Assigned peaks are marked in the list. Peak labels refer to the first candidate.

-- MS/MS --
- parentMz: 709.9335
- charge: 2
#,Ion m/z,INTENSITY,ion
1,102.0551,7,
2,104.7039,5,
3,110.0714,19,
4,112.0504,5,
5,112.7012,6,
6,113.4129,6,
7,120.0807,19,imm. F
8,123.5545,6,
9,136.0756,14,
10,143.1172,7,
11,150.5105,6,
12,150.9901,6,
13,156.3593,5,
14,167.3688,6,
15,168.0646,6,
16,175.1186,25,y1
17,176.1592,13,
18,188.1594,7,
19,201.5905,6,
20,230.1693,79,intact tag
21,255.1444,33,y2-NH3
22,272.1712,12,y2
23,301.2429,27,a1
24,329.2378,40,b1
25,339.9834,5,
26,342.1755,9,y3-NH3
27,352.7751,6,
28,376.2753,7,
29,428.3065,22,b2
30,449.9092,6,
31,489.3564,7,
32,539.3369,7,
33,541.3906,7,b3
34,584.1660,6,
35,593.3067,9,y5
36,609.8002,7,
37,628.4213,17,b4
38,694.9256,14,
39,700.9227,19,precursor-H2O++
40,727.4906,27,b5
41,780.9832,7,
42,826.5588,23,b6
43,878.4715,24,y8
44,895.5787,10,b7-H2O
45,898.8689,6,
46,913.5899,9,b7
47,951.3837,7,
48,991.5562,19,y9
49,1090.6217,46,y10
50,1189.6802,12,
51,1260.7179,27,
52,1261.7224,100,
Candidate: [TMT6plex]-VVLSVVSFSPR
Match probability: 99%
Other contenders: nothing close
Modifications: a TMT 6/10/11-plex tag on the N-terminus
Calculated monoisotopic mass: 1417.8496 Da
Mass error: +2.0 ppm
Explained intensity: 57%
Species: Nematostella vectensis
Neutral mass: 1417.852 Da
Order taken from the database: F8-S9

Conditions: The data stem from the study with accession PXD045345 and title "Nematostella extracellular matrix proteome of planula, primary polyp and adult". The analysed material came from Nematostella vectensis. Conditions of this sample: material: decellularized mesoglea (extracellular matrix). The enzyme used for digestion was trypsin. The mass spectrometer was Q Exactive.